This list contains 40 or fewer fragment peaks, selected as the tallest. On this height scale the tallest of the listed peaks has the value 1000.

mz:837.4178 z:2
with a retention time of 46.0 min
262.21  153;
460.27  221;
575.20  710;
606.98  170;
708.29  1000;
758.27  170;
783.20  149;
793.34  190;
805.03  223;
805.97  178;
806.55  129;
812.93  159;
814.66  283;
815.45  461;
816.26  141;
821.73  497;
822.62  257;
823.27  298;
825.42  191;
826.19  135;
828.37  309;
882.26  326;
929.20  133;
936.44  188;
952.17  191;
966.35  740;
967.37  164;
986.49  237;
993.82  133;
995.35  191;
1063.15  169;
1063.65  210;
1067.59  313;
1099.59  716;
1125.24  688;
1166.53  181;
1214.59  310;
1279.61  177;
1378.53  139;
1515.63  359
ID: [TMT6plex]-DDDLYDTVIGYR (0.99)
Molecular formula: C71[13C]4H113N16[15N]O26
Source protein: Esterase FrsA (frsA, Q8X7N7)
Observed mass: 1672.821 Da
Residues the ladder does not order: D1-D2, Y5-D6, G10-R12
Fragment ions: 460.27 [b2], 575.20 [b3], 708.29 [y6], 823.27 [y7 or a5], 828.37 [precursor-H2O 2+], 966.35 [b6], 967.37 [b6 M+1], 986.49 [y8], 1067.59 [b7], 1099.59 [y9], 1166.53 [b8], 1214.59 [y10], 1279.61 [b9]

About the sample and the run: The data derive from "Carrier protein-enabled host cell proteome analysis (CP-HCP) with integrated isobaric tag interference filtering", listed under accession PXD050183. Organism: Escherichia coli. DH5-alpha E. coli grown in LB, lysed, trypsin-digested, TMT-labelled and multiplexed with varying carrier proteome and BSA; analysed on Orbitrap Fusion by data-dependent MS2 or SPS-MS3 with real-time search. Sample conditions: strain: DH5-alpha; material: cell lysate digest; medium: LB broth. The digesting enzyme was trypsin. Fragment spectra were generated by CID and measured on Orbitrap Fusion. Low-resolution MS/MS; allow 0.5 m/z on fragment masses.